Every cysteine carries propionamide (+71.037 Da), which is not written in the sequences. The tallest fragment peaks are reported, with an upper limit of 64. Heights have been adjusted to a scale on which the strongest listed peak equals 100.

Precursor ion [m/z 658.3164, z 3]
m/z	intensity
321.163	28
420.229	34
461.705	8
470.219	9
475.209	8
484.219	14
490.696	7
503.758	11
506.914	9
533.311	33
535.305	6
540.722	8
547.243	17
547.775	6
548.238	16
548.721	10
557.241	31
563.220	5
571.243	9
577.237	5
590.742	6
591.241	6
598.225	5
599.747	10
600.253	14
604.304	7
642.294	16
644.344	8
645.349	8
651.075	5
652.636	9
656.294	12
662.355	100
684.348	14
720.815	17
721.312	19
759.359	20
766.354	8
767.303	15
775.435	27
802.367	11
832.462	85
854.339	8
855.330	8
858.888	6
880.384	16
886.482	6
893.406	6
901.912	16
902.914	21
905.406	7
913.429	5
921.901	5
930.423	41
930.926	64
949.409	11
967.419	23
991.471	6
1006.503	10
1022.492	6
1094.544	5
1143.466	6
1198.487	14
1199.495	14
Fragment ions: 662.355 = y5, 832.462 = y7, 930.926 = y17++ isotope, 930.423 = y17++, 420.229 = y3, 533.311 = y4, 321.163 = y2, 775.435 = y6, 967.419 = b10, 721.312 = b14++ isotope, 720.815 = b14++, 880.384 = b9, 901.912 = y16++, 600.253 = b12++ isotope, 484.219 = b10++, 1199.495 = b12 isotope, 1198.487 = b12, 656.294 = b13++, 949.409 = b10-H2O, 503.758 = y8++, 802.367 = y14++, 1006.503 = y8, 599.747 = b12++, 571.243 = b11++, 652.636 = p-NH3+++, 766.354 = b8, 644.344 = y5-H2O, 475.209 = b10-H2O++, 905.406 = b17-NH3++, 604.304 = y10++, 591.241 = b12-NH3++, 893.406 = y16-NH3++, 590.742 = b12-H2O++, 921.901 = y17-NH3++
Candidate: IGAQSHGDNSCGIEIVCK
How sure: 99%
PTMs: only the fixed ones | Intensity explained: 70% | Backbone bonds with an ion: 12 of 17 | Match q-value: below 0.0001 | Taxon: Homo sapiens | Measured neutral mass: 1971.927 Da

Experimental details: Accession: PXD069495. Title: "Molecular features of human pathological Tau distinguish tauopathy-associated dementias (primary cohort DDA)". organism=Homo sapiens. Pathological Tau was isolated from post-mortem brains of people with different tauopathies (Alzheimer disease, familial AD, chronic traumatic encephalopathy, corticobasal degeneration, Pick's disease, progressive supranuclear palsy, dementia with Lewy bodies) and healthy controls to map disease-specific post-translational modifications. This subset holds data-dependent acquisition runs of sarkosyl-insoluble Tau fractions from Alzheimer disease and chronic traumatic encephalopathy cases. Conditions of this sample: material: cerebral cortex; clinical group: Alzheimer disease; extract: sarkosyl-insoluble fraction. Cleavage enzyme: trypsin. Instrument used: timsTOF Pro.